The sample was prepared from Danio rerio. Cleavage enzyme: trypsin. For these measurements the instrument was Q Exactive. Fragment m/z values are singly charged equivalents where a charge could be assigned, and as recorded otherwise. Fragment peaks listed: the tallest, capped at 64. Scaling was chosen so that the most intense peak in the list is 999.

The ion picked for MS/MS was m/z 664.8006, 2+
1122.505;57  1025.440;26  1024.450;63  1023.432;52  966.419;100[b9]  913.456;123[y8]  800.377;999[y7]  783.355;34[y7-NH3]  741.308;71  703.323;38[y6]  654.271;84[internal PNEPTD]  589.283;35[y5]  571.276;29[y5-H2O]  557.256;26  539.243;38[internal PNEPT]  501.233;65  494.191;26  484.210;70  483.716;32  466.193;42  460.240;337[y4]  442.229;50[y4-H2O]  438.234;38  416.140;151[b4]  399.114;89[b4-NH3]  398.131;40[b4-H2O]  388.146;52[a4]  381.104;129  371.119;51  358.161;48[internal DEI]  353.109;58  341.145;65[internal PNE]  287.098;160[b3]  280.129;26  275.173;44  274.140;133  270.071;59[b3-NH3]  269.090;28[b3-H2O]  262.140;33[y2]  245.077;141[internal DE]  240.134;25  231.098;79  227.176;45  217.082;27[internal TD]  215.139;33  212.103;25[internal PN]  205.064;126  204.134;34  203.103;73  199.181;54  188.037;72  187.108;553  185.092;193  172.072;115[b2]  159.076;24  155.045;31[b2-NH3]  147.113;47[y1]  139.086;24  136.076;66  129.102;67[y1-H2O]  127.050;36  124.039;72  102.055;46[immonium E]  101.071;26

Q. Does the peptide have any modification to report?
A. No reportable modification.

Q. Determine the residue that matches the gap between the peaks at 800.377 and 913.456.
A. The gap equals 113.079 and corresponds to leucine or isoleucine (L/I), which has a residue mass of 113.084.

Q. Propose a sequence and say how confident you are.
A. GNDEIPNEPTDK
Confidence in the match: 99%